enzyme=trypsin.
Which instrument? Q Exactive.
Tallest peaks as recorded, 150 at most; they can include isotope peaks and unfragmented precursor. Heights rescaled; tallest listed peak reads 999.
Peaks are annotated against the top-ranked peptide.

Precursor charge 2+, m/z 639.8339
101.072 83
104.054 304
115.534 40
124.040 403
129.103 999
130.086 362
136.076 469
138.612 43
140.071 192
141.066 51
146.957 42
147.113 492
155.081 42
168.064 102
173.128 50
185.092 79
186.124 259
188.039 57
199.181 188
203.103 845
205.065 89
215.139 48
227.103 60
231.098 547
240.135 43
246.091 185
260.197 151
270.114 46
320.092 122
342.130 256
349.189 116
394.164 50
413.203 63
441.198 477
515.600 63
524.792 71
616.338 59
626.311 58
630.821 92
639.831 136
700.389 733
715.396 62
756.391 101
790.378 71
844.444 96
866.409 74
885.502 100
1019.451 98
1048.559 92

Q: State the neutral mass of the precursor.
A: Subtract 1.00728 from the m/z and multiply the result by 2: 1277.653 Da.

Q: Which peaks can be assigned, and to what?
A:
  147.113 y1
  260.197 y2
  700.389 y6
  885.502 y8
  1048.559 y9
  524.792 y9(2+)
  231.098 b2
  394.164 b3
  1019.451 b9
  129.103 y1-H2O
  130.086 y1-NH3
  203.103 a2
  630.821 precursor-H2O(2+)
  639.831 precursor(2+)
  186.124 GK internal
  227.103 PE internal
  342.130 PED internal
  349.189 YGK internal
  441.198 PEDV internal
  136.076 Y immonium

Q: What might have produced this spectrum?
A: TEYGKPEDVIK - 0.99

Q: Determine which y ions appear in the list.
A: y1, y2, y6, y8 and y9.